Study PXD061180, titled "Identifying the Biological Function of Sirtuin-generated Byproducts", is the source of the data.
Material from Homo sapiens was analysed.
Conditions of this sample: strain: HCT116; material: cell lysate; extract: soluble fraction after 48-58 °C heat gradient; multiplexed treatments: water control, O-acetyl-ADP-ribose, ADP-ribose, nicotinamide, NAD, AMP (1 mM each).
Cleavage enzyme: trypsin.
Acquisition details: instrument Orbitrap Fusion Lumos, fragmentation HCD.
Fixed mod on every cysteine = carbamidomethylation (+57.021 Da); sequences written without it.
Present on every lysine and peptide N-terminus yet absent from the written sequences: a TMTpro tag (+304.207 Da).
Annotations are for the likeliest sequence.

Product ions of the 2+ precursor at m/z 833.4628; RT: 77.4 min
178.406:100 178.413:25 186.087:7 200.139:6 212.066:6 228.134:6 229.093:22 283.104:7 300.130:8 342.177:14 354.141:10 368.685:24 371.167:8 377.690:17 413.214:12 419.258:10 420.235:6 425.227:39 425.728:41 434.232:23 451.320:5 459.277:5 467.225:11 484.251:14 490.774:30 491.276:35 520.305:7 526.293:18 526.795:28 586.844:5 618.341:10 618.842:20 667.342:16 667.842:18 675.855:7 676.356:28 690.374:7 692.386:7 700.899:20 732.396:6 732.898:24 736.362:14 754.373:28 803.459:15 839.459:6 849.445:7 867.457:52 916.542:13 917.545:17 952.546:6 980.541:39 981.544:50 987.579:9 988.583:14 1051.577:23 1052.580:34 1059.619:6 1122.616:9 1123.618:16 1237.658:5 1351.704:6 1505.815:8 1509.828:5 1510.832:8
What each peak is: {"419.258": "b1", "520.305": "b2", "667.342": "b3", "690.374": "b4-CH4SO", "736.362": "b4-H2O", "754.373": "b4", "803.459": "b5-CH4SO", "839.459": "a5", "849.445": "b5-H2O", "867.457": "b5", "916.542": "b6-CH4SO", "952.546": "a6", "980.541": "b6", "987.579": "b7-CH4SO", "1051.577": "b7", "1122.616": "b8"}
Ranked matches: {"NTM[Oxidation]SLLAANNLLA": "99%"}
Elemental formula: C65[13C]7H125N17[15N]2O23S | Precursor error: +1.1 ppm | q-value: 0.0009 | Species: Homo sapiens | Measured neutral mass: 1664.911 Da | Peptide ends: one end was not made by the enzyme | Order taken from the database: N9-A13